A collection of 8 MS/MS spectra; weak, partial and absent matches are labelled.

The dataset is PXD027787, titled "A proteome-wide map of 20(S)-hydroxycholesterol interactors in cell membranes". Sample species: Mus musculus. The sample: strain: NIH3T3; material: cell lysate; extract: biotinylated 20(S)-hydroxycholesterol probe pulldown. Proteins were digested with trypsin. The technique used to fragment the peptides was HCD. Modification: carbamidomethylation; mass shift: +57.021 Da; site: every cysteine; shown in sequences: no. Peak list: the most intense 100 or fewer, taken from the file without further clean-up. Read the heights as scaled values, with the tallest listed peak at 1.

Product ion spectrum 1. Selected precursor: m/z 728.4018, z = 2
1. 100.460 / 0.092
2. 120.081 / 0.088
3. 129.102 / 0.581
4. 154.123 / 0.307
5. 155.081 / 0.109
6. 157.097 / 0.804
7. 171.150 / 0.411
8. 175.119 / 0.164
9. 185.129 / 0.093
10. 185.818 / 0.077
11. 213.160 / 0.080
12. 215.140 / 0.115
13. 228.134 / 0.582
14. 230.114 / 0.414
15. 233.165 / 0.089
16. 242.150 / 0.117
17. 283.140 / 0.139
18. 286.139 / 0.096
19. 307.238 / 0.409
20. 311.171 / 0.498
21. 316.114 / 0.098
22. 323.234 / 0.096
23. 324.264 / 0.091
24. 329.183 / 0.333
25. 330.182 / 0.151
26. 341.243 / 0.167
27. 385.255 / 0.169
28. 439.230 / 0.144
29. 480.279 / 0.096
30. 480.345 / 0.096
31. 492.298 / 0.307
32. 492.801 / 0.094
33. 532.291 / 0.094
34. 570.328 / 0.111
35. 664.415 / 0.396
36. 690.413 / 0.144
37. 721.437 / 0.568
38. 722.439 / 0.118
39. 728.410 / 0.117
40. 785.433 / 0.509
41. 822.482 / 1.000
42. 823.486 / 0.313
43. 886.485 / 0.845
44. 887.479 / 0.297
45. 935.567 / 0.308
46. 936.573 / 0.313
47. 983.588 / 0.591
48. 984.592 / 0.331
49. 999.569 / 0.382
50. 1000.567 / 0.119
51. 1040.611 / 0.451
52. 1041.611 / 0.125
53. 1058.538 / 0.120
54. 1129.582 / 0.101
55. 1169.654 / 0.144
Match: (carb)-LATQLTGPVM(ox)PIR
Reliability: highly likely, 90%
Next best: none found
Modified residues: carbamylation on the N-terminus and oxidation on M10 | Molecular formula: C63H110N18O19S | Mass error: -1.7 ppm | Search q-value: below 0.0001 | Precursor neutral mass: 1454.789 Da | Stretches of unproven order: G7-V9, P11-I12
Assignments:
129.10 a1
157.10 b1
175.12 y1
228.13 b2
311.17 b3-H2O
329.18 b3
385.26 y3
439.23 b4-H2O
532.29 y4
570.33 b5
664.42 y6-CH4SO
721.44 y7-CH4SO
722.44 y7-CH4SO iso1
785.43 y7
822.48 y8-CH4SO
823.49 y8-CH4SO iso1
886.49 y8
935.57 y9-CH4SO
936.57 y9-CH4SO iso1
999.57 y9
1000.57 y9 iso1

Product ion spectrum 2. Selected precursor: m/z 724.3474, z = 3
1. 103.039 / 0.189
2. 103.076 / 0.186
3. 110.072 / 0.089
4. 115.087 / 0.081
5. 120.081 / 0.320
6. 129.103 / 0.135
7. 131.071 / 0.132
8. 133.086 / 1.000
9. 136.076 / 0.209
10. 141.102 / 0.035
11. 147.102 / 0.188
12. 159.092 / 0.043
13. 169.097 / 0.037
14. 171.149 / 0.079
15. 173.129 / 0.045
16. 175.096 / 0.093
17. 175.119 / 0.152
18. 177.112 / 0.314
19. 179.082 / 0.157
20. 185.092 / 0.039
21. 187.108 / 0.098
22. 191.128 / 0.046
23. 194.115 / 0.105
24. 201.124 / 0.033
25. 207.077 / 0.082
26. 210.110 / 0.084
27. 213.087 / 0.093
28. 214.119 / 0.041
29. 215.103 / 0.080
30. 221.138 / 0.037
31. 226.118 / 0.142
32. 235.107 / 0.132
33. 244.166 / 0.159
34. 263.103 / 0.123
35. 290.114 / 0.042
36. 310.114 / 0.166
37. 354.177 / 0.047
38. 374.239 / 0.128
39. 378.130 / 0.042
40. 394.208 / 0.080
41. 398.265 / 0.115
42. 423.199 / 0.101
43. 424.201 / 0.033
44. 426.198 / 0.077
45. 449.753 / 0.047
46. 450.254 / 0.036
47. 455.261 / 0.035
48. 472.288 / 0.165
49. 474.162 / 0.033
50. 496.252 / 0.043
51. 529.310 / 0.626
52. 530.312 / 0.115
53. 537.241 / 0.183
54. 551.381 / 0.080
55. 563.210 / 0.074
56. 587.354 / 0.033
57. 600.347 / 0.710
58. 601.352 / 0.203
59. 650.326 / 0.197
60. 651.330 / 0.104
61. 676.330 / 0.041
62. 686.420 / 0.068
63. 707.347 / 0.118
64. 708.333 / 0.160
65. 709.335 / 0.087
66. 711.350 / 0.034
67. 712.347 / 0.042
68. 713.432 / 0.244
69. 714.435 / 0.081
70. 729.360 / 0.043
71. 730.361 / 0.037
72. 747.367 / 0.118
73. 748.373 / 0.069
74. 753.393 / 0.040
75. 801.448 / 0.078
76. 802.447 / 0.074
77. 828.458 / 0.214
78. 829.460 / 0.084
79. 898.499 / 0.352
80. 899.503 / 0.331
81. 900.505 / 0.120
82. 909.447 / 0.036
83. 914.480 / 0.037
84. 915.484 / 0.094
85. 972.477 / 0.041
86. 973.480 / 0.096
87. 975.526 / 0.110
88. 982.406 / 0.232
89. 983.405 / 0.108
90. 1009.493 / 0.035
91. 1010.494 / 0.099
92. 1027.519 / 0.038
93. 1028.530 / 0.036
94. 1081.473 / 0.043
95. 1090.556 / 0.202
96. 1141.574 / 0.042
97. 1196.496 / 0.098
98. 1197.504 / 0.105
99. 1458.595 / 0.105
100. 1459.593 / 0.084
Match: (carb)-EHINLGCDVDFDIAGPSIR
Reliability: highly likely, 85%
Next best: anything else (less likely, 15%)
Modified residues: carbamylation on the N-terminus | Molecular formula: C92H143N27O32S | Mass error: +4.2 ppm | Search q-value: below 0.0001 | Precursor neutral mass: 2170.020 Da | Stretches of unproven order: E1-H2, C7-D8, P16-I18
Assignments:
110.07 immonium H
120.08 immonium F
175.12 y1
226.12 int. AGP
310.11 b2
354.18 b6^2+
378.13 int. DFD
423.20 b3
424.20 b3 iso1
455.26 y4-NH3
472.29 y4
529.31 y5
530.31 y5 iso1
537.24 b4
600.35 y6
601.35 y6 iso1
650.33 b5
651.33 b5 iso1
707.35 b6
713.43 y7
714.44 y7 iso1
828.46 y8
829.46 y8 iso1
975.53 y9
982.41 b8
983.41 b8 iso1
1081.47 b9
1090.56 y10
1196.50 b10
1197.50 b10 iso1
1458.60 b12
1459.59 b12 iso1

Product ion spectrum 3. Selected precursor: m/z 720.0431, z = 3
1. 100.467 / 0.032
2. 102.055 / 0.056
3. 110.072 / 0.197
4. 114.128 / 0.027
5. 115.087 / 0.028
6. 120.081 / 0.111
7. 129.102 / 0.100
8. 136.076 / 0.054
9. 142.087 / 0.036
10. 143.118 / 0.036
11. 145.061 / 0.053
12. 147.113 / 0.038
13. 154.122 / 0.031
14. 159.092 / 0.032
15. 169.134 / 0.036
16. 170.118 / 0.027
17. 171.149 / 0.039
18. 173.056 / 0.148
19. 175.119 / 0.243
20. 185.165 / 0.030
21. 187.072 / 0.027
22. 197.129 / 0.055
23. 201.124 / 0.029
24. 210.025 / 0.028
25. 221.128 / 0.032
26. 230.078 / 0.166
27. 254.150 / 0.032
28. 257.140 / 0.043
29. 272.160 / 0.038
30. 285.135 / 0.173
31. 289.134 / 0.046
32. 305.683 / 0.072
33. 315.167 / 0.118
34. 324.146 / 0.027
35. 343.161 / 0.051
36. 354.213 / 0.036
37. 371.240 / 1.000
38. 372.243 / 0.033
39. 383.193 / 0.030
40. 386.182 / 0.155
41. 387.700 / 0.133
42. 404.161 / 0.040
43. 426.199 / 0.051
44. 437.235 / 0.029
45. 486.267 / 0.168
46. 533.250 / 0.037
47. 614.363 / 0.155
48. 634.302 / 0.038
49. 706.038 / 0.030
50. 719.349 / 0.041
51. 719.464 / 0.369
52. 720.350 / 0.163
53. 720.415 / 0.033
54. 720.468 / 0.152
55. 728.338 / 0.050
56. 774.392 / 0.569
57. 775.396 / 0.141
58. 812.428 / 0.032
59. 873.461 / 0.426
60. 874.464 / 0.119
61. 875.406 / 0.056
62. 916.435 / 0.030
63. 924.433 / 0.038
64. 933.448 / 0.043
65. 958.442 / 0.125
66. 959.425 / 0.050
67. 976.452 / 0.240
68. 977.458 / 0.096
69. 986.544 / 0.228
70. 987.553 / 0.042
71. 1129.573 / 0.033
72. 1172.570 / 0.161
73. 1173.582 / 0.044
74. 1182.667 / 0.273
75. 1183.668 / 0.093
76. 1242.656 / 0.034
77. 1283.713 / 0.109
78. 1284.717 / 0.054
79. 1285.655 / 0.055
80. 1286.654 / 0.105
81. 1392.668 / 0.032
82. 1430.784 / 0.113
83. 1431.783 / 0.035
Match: (carb)-EGITFHFTPVLVCKDPVR
Reliability: highly likely, 90%
Next best: none found
Modified residues: carbamylation on the N-terminus | Molecular formula: C98H152N26O27S | Mass error: +1.6 ppm | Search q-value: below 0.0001 | Precursor neutral mass: 2157.107 Da | Stretches of unproven order: T4-H6, P9-V10, P16-V17
Assignments:
102.06 immonium E
110.07 immonium H
120.08 immonium F
145.06 a1
169.13 int. PV-CO
173.06 b1
175.12 y1
197.13 int. PV
230.08 b2
254.15 int. GIT-H2O
257.14 int. FH-CO
272.16 int. GIT
285.14 int. FH
289.13 int. CK
315.17 a3
343.16 b3
354.21 y3-NH3
371.24 y3
372.24 y3 iso1
386.18 int. TFH
387.70 y6^2+
404.16 int. CKD
426.20 b4-H2O
437.24 y7^2+
486.27 y4
533.25 int. TFHF
614.36 y5
728.34 b6
774.39 y6
775.40 y6 iso1
873.46 y7
874.46 y7 iso1
875.41 b7
958.44 b8-H2O
976.45 b8
977.46 b8 iso1
986.54 y8
987.55 y8 iso1
1172.57 b10
1173.58 b10 iso1
1182.67 y10
1183.67 y10 iso1
1283.71 y11
1284.72 y11 iso1
1285.66 b11
1430.78 y12
1431.78 y12 iso1

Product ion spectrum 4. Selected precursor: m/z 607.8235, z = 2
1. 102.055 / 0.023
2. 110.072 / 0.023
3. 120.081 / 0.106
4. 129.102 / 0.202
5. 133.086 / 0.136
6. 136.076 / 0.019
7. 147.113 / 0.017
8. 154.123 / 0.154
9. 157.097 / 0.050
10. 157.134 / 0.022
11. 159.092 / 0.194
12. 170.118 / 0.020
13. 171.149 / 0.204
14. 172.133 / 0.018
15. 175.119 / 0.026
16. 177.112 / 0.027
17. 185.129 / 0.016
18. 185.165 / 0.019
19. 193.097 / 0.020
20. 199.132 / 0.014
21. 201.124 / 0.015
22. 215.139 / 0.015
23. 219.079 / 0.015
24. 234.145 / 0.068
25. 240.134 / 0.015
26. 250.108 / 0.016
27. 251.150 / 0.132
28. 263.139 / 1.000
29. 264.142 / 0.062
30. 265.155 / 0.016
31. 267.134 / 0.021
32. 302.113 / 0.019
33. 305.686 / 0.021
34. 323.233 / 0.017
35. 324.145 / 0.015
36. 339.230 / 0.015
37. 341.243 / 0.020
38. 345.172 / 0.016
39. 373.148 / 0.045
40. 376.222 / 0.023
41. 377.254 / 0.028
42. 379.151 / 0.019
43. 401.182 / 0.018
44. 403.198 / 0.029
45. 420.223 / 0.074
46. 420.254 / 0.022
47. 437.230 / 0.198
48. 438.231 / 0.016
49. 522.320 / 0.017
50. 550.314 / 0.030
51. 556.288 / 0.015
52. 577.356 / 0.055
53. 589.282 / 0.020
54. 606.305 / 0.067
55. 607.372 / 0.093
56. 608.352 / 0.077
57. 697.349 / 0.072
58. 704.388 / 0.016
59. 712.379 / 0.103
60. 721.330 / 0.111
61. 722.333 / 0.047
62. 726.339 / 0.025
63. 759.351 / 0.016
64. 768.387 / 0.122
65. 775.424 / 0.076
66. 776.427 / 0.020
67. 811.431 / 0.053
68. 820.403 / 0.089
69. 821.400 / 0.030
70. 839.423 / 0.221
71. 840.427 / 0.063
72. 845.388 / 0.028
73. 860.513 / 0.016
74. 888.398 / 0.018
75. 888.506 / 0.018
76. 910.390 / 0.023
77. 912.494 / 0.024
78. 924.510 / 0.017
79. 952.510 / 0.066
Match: IHWLM(ox)AALPF
Reliability: almost certain, 99%
Next best: none found
Modified residues: oxidation on M5 | Molecular formula: C60H87N13O12S | Mass error: +0.5 ppm | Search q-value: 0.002 | Precursor neutral mass: 1213.632 Da | Stretches of unproven order: I1-H2, P9-F10
Assignments:
110.07 immonium H
120.08 immonium F
157.13 int. AL-CO
159.09 immonium W
185.13 int. AL
219.08 int. M(ox)A
251.15 b2
263.14 y2
264.14 y2 iso1
324.15 int. HW
376.22 y3
403.20 int. LM(ox)AA
437.23 b3
438.23 b3 iso1
522.32 a4
550.31 b4
697.35 b5
704.39 b6-CH4SO
768.39 b6
775.42 b7-CH4SO
776.43 b7-CH4SO iso1
811.43 a7
839.42 b7
840.43 b7 iso1
888.51 b8-CH4SO
924.51 a8
952.51 b8

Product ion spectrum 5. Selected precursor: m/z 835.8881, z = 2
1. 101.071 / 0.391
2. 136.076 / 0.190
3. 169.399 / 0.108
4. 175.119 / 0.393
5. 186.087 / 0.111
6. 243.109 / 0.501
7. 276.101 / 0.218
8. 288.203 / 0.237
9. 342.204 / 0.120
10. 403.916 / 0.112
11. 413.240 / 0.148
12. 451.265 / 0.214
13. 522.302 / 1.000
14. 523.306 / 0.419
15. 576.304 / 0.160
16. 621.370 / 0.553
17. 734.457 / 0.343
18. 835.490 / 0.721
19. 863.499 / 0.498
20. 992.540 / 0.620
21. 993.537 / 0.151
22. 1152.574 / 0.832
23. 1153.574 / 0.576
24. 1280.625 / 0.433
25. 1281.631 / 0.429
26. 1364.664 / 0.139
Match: GGQM(ox)QCEELVAYLR picked at isotope +1
Reliability: almost certain, 99%
Next best: none found
Modified residues: oxidation on M4 | Molecular formula: C69H112N20O24S2 | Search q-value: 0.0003 | Precursor neutral mass: 1669.762 Da (M+1 peak) | Stretches of unproven order: G1-Q3
Assignments:
101.07 immonium Q
136.08 immonium Y
175.12 y1
186.09 int. GQ
243.11 b3
276.10 int. QM(ox)
288.20 y2
342.20 int. ELV
413.24 int. ELVA
451.27 y3
522.30 y4
523.31 y4 iso1
621.37 y5
734.46 y6
863.50 y7
992.54 y8
993.54 y8 iso1
1152.57 y9
1153.57 y9 iso1
1280.63 y10
1281.63 y10 iso1

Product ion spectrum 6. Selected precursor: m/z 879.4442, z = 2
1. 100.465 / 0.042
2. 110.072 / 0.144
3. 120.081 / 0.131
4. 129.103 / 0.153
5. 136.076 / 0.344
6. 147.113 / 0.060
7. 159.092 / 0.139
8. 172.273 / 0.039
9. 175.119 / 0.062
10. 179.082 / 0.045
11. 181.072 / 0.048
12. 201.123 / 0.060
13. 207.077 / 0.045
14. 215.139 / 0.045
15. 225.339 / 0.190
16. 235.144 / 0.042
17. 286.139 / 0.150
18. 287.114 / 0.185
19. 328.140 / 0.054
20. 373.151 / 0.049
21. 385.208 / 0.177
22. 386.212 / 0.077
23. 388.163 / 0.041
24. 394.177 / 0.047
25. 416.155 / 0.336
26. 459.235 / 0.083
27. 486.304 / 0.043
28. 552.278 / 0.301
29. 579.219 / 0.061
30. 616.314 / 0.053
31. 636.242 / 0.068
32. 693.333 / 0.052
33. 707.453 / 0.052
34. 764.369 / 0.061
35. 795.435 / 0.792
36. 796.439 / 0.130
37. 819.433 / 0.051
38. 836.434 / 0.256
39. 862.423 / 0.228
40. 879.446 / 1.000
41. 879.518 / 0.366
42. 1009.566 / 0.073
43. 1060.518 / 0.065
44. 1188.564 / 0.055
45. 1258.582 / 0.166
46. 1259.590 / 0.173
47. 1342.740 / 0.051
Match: (carb)-GWEYGITIPPDNKPK
Reliability: highly likely, 85%
Next best: anything else (less likely, 15%)
Modified residues: carbamylation on the N-terminus | Molecular formula: C81H120N20O24 | Mass error: -2.6 ppm | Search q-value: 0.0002 | Precursor neutral mass: 1756.874 Da | Stretches of unproven order: G1-W2, T7-I8, P10-D11, N12-P14
Assignments:
129.10 y1-H2O
136.08 immonium Y
147.11 y1
159.09 immonium W
215.14 int. IT
287.11 b2
388.16 a3
416.16 b3
486.30 y4
552.28 int. PPDNK
579.22 b4
636.24 b5
795.44 y7
796.44 y7 iso1
879.45 parent^2+
1009.57 y9
1060.52 b9
1342.74 y12

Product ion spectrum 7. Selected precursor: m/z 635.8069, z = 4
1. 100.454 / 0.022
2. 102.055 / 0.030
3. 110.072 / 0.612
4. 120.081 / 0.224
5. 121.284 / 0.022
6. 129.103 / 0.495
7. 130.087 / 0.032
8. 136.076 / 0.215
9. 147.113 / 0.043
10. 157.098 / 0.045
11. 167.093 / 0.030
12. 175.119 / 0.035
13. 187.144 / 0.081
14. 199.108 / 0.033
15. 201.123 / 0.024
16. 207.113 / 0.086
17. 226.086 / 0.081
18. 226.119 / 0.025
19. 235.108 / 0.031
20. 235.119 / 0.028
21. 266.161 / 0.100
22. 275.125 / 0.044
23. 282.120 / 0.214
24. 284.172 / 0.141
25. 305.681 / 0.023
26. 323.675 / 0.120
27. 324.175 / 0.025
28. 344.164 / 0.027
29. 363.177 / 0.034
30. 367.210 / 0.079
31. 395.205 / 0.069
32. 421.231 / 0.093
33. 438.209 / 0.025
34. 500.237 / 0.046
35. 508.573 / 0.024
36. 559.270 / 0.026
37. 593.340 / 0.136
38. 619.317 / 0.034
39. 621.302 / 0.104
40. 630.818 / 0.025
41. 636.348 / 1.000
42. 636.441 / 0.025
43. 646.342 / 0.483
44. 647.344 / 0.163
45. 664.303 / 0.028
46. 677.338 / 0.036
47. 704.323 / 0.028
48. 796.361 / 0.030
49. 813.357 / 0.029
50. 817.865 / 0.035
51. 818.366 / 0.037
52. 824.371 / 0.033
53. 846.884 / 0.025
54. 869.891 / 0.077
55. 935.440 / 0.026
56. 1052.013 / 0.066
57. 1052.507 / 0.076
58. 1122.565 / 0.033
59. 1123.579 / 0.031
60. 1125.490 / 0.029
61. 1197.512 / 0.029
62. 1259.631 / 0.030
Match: (carb)-LSGHPEFEAGNVHTDFIPQHHK
Reliability: less likely, 35%
Next best: anything else (more likely than not, 65%)
Precursor neutral mass: 2539.198 Da
Assignments:
102.06 immonium E
110.07 immonium H
120.08 immonium F
129.10 a1
130.09 y1-NH3
147.11 y1
157.10 b1
226.12 b2-H2O
235.12 int. HP
266.16 y2-H2O
275.13 int. HH
282.12 int. SGH
284.17 y2
323.68 y5^2+
324.18 y5^2+ iso1
363.18 int. PQH
421.23 y3
438.21 b4
500.24 int. PQHH
646.34 y5
647.34 y5 iso1
664.30 b6
817.87 b15^2+
818.37 b15^2+ iso1
1052.01 y18^2+
1052.51 y18^2+ iso1
1122.57 y9
1259.63 y10

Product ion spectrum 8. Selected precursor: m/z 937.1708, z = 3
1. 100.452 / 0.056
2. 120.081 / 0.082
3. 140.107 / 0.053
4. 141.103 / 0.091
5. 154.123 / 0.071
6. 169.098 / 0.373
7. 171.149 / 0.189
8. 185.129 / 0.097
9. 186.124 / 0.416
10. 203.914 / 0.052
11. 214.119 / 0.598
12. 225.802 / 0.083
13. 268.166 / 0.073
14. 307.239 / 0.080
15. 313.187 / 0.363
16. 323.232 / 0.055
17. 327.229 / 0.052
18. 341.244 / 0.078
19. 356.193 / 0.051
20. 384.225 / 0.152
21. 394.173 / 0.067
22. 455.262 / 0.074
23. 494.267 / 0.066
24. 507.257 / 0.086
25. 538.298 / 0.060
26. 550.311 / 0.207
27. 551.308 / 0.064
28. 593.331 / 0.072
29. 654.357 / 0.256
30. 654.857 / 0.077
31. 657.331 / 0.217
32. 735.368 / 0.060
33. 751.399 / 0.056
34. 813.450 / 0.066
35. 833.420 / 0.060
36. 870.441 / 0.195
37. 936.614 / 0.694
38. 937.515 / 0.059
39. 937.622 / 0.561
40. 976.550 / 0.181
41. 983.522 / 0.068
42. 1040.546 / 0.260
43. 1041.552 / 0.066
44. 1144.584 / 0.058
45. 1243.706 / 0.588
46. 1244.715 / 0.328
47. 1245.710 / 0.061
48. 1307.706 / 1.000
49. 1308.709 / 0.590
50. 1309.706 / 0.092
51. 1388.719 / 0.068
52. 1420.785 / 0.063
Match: NVVAATSGLNSFNLIPAVGLNVYSM(ox)LK picked at isotope +1
Reliability: highly likely, 90%
Next best: none found
Modified residues: oxidation on M25 | Molecular formula: C126H206N32O38S | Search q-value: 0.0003 | Precursor neutral mass: 2808.491 Da (M+1 peak) | Stretches of unproven order: N1-V2, T6-L9, N10-L14, P16-V18, N21-V22, S24-K27
Assignments:
120.08 immonium F
141.10 int. PA-CO
169.10 int. PA
186.12 a2
214.12 b2
268.17 int. PAV
313.19 b3
384.23 b4
455.26 b5
494.27 y4
538.30 b6-H2O
593.33 y5-CH4SO
654.36 y12^2+
654.86 y12^2+ iso1
657.33 y5
813.45 b9
870.44 y7
976.55 y9-CH4SO
983.52 y8
1040.55 y9
1041.55 y9 iso1
1243.71 y12-CH4SO
1244.72 y12-CH4SO iso1
1245.71 y12-CH4SO iso2
1307.71 y12
1308.71 y12 iso1
1309.71 y12 iso2
1388.72 b14
1420.79 y13